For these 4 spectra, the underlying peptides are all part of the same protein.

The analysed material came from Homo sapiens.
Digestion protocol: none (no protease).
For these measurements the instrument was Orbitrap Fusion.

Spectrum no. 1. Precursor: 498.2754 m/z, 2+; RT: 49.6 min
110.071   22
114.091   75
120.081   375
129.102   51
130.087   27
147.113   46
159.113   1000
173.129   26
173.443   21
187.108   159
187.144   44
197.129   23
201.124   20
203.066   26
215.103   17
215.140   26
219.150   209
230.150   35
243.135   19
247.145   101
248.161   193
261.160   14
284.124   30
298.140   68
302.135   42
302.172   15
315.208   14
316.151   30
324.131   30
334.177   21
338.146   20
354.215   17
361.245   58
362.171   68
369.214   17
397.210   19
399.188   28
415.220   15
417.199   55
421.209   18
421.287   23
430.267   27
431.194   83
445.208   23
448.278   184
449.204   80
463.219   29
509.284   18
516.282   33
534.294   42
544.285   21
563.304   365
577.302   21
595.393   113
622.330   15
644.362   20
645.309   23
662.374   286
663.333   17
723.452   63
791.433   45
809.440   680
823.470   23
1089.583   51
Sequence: SVFVDSLTK
Chance of being right: 0.99
Other contenders: none close
Ions assigned: 159.113 = a2, 809.440 = y7, 120.081 = immonium F, 563.304 = y5, 662.374 = y6, 219.150 = internal VF-CO, 248.161 = y2, 448.278 = y4, 187.108 = b2, 247.145 = internal VF, 449.204 = internal FVDS, 362.171 = internal FVD, 298.140 = internal DSL-H2O, 361.245 = y3, 417.199 = internal DSLT, 129.102 = y1-H2O, 147.113 = y1, 791.433 = y7-H2O, 187.144 = internal LT-CO, 302.135 = internal VDS, 230.150 = y2-H2O, 284.124 = internal VDS-H2O, 316.151 = internal DSL, 430.267 = y4-H2O, 130.087 = y1-NH3, 215.140 = internal LT, 173.129 = internal SL-CO, 203.066 = internal DS, 197.129 = internal LT-H2O, 334.177 = b3, 644.362 = y6-H2O, 201.124 = internal SL, 215.103 = internal VD, 415.220 = internal VDSL, 302.172 = internal SLT

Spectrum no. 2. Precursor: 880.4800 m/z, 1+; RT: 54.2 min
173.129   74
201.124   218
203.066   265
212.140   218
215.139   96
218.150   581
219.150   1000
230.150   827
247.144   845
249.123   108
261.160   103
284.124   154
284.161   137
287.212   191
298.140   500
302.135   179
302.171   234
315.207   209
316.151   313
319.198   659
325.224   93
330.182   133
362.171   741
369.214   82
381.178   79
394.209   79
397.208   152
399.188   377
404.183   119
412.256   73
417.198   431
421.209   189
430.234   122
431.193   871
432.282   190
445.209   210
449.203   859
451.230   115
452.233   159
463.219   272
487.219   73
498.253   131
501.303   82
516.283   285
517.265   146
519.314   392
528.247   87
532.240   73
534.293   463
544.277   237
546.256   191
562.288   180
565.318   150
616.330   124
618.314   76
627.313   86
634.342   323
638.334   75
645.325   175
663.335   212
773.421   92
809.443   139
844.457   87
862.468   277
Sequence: FVDSLTKA
Chance of being right: 0.99
Other contenders: none close
Ions assigned: 219.150 = a2, 431.193 = b4-H2O, 449.203 = b4, 247.144 = b2, 230.150 = internal TK, 362.171 = b3, 319.198 = y3, 218.150 = y2, 298.140 = internal DSL-H2O, 534.293 = a5, 417.198 = internal DSLT, 519.314 = y5, 634.342 = y6, 316.151 = internal DSL, 862.468 = parent-H2O, 203.066 = internal DS, 544.277 = b5-H2O, 302.171 = internal SLT, 212.140 = internal TK-H2O, 201.124 = internal SL, 663.335 = b6, 432.282 = y4, 421.209 = a4, 562.288 = b5, 302.135 = internal VDS, 645.325 = b6-H2O, 284.124 = internal VDS-H2O, 284.161 = internal SLT-H2O, 616.330 = y6-H2O, 215.139 = internal LT, 773.421 = b7-H2O, 501.303 = y5-H2O, 173.129 = internal SL-CO

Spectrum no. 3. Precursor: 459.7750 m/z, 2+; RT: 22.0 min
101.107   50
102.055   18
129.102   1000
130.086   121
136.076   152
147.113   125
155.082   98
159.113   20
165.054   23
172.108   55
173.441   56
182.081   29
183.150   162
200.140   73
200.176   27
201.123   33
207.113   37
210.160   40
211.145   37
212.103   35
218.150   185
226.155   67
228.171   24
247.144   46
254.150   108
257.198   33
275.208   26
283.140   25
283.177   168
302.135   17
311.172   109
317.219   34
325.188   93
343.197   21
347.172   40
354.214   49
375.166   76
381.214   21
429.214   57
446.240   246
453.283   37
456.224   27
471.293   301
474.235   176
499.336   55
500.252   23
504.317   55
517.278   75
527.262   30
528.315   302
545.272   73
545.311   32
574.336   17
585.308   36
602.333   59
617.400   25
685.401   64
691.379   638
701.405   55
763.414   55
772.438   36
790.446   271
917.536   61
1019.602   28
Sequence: KVYGPGVAK
Chance of being right: 0.99
Other contenders: none close
Ions assigned: 129.102 = y1-H2O, 691.379 = y7, 528.315 = y6, 471.293 = y5, 790.446 = y8, 218.150 = y2, 136.076 = immonium Y, 147.113 = y1, 130.086 = y1-NH3, 311.172 = internal GPGV, 254.150 = internal PGV, 155.082 = internal GP, 325.188 = internal PGVA, 375.166 = internal YGPG, 200.140 = y2-H2O, 602.333 = b6, 701.405 = b7, 101.107 = a1, 210.160 = b2-H2O, 211.145 = b2-NH3, 585.308 = b6-NH3, 772.438 = b8, 212.103 = internal GPG, 317.219 = y3, 201.123 = y2-NH3, 545.311 = b5, 200.176 = a2, 228.171 = b2, 574.336 = a6

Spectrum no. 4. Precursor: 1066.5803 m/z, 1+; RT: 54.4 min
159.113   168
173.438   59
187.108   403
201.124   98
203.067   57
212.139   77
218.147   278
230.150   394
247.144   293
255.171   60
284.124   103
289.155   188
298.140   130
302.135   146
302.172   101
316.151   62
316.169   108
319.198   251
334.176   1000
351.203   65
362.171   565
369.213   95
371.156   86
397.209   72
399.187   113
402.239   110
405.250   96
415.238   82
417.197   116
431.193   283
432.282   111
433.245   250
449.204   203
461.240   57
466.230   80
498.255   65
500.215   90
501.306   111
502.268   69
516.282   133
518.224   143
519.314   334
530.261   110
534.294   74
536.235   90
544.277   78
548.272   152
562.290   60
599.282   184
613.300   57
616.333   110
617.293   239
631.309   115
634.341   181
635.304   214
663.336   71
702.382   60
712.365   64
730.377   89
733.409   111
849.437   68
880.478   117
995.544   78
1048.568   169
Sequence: SVFVDSLTKA
Chance of being right: 0.99
Other contenders: none close
Ions assigned: 334.176 = b3, 362.171 = internal FVD, 187.108 = b2, 230.150 = internal TK, 519.314 = y5, 247.144 = internal VF, 319.198 = y3, 433.245 = b4, 617.293 = b6-H2O, 635.304 = b6, 449.204 = internal FVDS, 634.341 = y6, 1048.568 = parent-H2O, 159.113 = a2, 548.272 = b5, 302.135 = internal VDS, 298.140 = internal DSL-H2O, 880.478 = y8, 417.197 = internal DSLT, 733.409 = y7, 432.282 = y4, 501.306 = y5-H2O, 616.333 = y6-H2O, 530.261 = b5-H2O, 284.124 = internal VDS-H2O, 302.172 = internal SLT, 201.124 = internal SL, 405.250 = a4, 730.377 = b7-H2O, 212.139 = internal TK-H2O, 849.437 = b8, 316.151 = internal DSL, 461.240 = internal VFVD, 203.067 = internal DS

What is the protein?
Filamin-A (FLNA, P21333).